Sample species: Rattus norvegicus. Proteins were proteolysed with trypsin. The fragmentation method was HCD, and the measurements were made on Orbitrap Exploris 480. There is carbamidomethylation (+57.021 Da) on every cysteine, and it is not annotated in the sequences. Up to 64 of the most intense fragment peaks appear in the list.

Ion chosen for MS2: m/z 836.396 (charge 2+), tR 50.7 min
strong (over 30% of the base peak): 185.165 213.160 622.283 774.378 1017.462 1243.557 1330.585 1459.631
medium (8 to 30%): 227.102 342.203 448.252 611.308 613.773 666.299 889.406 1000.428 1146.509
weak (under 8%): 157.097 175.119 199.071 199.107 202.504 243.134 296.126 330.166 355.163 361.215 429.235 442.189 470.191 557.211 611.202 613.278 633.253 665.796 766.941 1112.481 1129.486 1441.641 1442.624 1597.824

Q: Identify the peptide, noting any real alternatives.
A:
  VLESPEQDYYSSVR, 99%

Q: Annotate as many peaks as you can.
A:
- y1, 175.119
- y3, 361.215
- y4, 448.252
- y5, 611.308
- y6, 774.378
- y7, 889.406
- y8, 1017.462
- y9, 1146.509
- y10, 1243.557
- y10 2+, 622.283
- y11, 1330.585
- y11 2+, 665.796
- y12, 1459.631
- b2, 213.160
- b3, 342.203
- b4, 429.235
- y8-NH3, 1000.428
- y9-NH3, 1129.486
- y10-H2O 2+, 613.278
- y10-NH3 2+, 613.773
- a2, 185.165
- int(PE-CO), 199.107
- int(PE), 227.102
- int(LE), 243.134
- int(LES), 330.166
- int(PEQ), 355.163
- int(SPEQ), 442.189
- int(PEQD), 470.191
- int(PEQDY), 633.253
- y11 2+ 13C, 666.299

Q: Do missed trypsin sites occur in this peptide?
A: There are none.

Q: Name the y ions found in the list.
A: y1, y3, y4, y5, y6, y7, y8, y9, y10, y11 and y12.

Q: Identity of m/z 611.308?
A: The peak at m/z 611.308 is assigned to y5, which represents the last 5 residues (YSSVR), charge 1+.

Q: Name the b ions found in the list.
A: b2, b3 and b4.